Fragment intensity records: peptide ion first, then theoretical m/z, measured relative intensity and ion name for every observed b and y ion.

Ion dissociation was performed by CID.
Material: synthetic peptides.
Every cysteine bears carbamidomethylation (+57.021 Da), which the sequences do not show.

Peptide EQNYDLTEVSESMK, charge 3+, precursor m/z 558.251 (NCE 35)
183.096, 16 y3++
258.108, 16 b2+
278.153, 8 y2+
291.134, 6 y5++
340.668, 14 y6++
365.185, 38 y3+
372.151, 64 b3+
405.189, 9 y7++
455.713, 30 y8++
494.228, 78 y4+
512.255, 72 y9++
569.768, 45 y10++
581.260, 13 y5+
650.242, 44 b5+
651.300, 41 y11++
680.328, 54 y6+
708.322, 999 y12++
763.326, 83 b6+
772.351, 180 y13++
809.371, 2 y7+
864.373, 36 b7+
910.419, 3 y8+
993.416, 2 b8+
1179.516, 21 b10+

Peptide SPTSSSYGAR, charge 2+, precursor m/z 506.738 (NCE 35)
175.119, 38 y1+
185.092, 284 b2+
246.156, 49 y2+
277.140, 13 y5++
286.140, 125 b3+
303.178, 266 y3+
320.656, 26 y6++
364.172, 1 y7++
373.172, 124 b4+
414.696, 340 y8++
460.204, 113 b5+
463.222, 746 y9++
466.241, 386 y4+
547.236, 72 b6+
553.273, 541 y5+
640.305, 999 y6+
710.299, 67 b7+
727.337, 971 y7+
767.321, 26 b8+
828.385, 740 y8+
838.358, 54 b9+
925.437, 36 y9+

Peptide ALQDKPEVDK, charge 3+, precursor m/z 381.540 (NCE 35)
147.113, 3 y1+
181.108, 1 y3++
185.128, 132 b2+
262.140, 2 y2+
278.658, 1 b5++
294.155, 10 y5++
313.187, 20 b3+
327.184, 2 b6++
358.203, 66 y6++
361.208, 15 y3+
391.706, 1 b7++
415.716, 117 y7++
428.214, 3 b4+
441.240, 9 b8++
479.746, 999 y8++
490.251, 4 y4+
498.753, 8 b9++
536.288, 38 y9++
556.309, 2 b5+
587.304, 9 y5+
653.362, 1 b6+
715.398, 2 y6+
782.404, 1 b7+
830.425, 1 y7+
881.473, 1 b8+

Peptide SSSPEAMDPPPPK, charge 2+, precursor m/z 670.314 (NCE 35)
244.166, 26 y2+
262.103, 4 b3+
341.218, 50 y3+
359.156, 10 b4+
391.199, 4 y7++
438.271, 28 y4+
488.199, 18 b5+
491.239, 5 y9++
535.324, 999 y5+
539.766, 428 y10++
559.236, 29 b6+
583.282, 231 y11++
650.351, 82 y6+
690.276, 31 b7+
781.391, 60 y7+
805.303, 731 b8+
852.428, 54 y8+
902.356, 6 b9+
981.471, 16 y9+
999.409, 23 b10+
1078.524, 76 y10+
1096.462, 20 b11+
1165.556, 15 y11+
1193.514, 6 b12+
1252.588, 1 y12+

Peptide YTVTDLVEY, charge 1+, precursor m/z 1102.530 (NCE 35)
311.124, 3 y2+
364.187, 29 b3+
410.192, 12 y3+
465.234, 42 b4+
523.276, 25 y4+
580.261, 111 b5+
638.303, 41 y5+
693.345, 385 b6+
739.351, 99 y6+
792.414, 999 b7+
838.419, 58 y7+
921.456, 988 b8+
939.467, 21 y8+

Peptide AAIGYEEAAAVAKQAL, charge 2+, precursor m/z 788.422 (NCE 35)
256.166, 5 b3+
313.187, 40 b4+
331.198, 47 y3+
386.240, 1 y8++
459.293, 173 y4+
476.250, 18 b5+
486.280, 2 y10++
530.330, 269 y5+
605.293, 22 b6+
623.327, 74 b13++
629.398, 153 y6+
632.333, 45 y12++
660.843, 14 y13++
687.357, 680 b14++
700.435, 167 y7+
717.385, 56 y14++
722.875, 999 b15++
734.336, 37 b7+
752.904, 6 y15++
771.472, 60 y8+
805.373, 67 b8+
842.509, 38 y9+
876.410, 133 b9+
947.447, 202 b10+
971.552, 35 y10+
1046.515, 397 b11+
1100.595, 49 y11+
1117.552, 288 b12+
1245.647, 119 b13+
1263.658, 9 y12+
1320.679, 32 y13+
1373.706, 73 b14+
1433.763, 1 y14+
1444.743, 7 b15+

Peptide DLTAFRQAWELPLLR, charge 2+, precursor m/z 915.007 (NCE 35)
288.203, 23 y2+
330.166, 4 b3+
401.203, 100 b4+
401.287, 100 y3+
416.719, 6 b7++
452.238, 14 b8++
498.340, 133 y4+
499.295, 43 y8++
545.277, 27 b9++
548.271, 28 b5+
563.324, 25 y9++
609.799, 25 b10++
611.424, 410 y5+
641.375, 28 y10++
666.341, 26 b11++
704.373, 85 b6+
714.867, 54 b12++
714.909, 54 y11++
740.466, 95 y6+
750.428, 87 y12++
771.409, 44 b13++
800.952, 120 y13++
832.431, 82 b7+
857.494, 999 y14++
903.468, 112 b8+
926.546, 58 y7+
997.583, 104 y8+
1089.548, 82 b9+
1125.641, 126 y9+
1218.590, 371 b10+
1281.743, 21 y10+
1331.674, 161 b11+
1428.727, 13 b12+
1428.811, 13 y11+
1499.848, 8 y12+
1541.811, 53 b13+
1600.896, 4 y13+
1654.895, 157 b14+
1713.980, 2 y14+

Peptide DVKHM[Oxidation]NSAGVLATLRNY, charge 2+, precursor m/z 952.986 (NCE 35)
296.124, 5 y2+
343.198, 11 b3+
450.206, 2 b8++
452.225, 131 y3+
475.277, 11 y8++
480.257, 29 b4+
528.251, 8 b10++
539.306, 22 y10++
565.309, 144 y4+
584.793, 8 b11++
620.311, 4 b12++
627.292, 60 b5+
666.357, 382 y5+
713.361, 51 y13++
727.377, 21 b14++
737.394, 455 y6+
741.335, 207 b6+
781.891, 999 y14++
805.428, 217 b15++
828.367, 74 b7+
845.938, 625 y15++
850.478, 615 y7+
862.449, 343 b16++
895.473, 889 y16++
899.404, 138 b8+
949.547, 1 y8+
956.425, 10 b9+
1006.568, 488 y9+
1055.494, 171 b10+
1077.605, 287 y10+
1164.637, 310 y11+
1168.578, 160 b11+
1239.615, 156 b12+
1278.680, 537 y12+
1340.663, 53 b13+
1425.715, 367 y13+
1453.747, 54 b14+
1562.774, 215 y14+
1609.848, 3 b15+
1690.869, 4 y15+

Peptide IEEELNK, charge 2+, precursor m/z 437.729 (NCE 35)
147.113, 8 y1+
243.134, 363 b2+
261.156, 30 y2+
316.666, 1 y5++
372.177, 36 b3+
374.240, 36 y3+
381.187, 12 y6++
501.219, 26 b4+
503.282, 68 y4+
614.303, 58 b5+
632.325, 999 y5+
728.346, 15 b6+
761.368, 245 y6+